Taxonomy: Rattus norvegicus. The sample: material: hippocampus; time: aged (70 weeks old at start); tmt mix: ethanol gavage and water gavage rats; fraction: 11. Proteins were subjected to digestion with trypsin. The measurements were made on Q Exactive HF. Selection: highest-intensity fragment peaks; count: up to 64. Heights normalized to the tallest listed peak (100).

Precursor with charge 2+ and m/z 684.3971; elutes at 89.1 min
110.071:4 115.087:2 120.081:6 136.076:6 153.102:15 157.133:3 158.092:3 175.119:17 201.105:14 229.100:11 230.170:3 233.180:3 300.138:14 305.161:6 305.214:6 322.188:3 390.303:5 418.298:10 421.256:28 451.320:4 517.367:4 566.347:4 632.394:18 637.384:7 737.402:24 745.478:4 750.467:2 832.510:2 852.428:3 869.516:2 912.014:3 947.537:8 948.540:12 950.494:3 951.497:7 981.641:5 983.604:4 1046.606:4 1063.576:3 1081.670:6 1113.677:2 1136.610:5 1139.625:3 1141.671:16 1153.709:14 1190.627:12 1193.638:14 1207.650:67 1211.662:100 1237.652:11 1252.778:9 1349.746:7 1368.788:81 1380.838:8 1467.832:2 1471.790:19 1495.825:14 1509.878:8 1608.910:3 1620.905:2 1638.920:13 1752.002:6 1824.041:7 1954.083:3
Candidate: [TMTpro]-IVDISDVFR (99%)
Monoisotopic mass: 1366.7781 Da
Precursor error: +1.1 ppm
Intensity explained: 18%
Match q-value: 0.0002
Protein: Aspartate--tRNA ligase, mitochondrial (Dars2, Q3KRD0)
Measured neutral mass: 1366.780 Da
Fragment matches: 421.26 is y3; 632.39 is b3; 175.12 is y1; 418.30 is b1; 947.54 is b6; 305.16 is y2-NH3; 120.08 is imm. F; 305.21 is intact tag; 390.30 is a1; 517.37 is b2; 745.48 is b4; 1046.61 is b7; 950.49 is y8; 322.19 is y2; 158.09 is y1-NH3; 832.51 is b5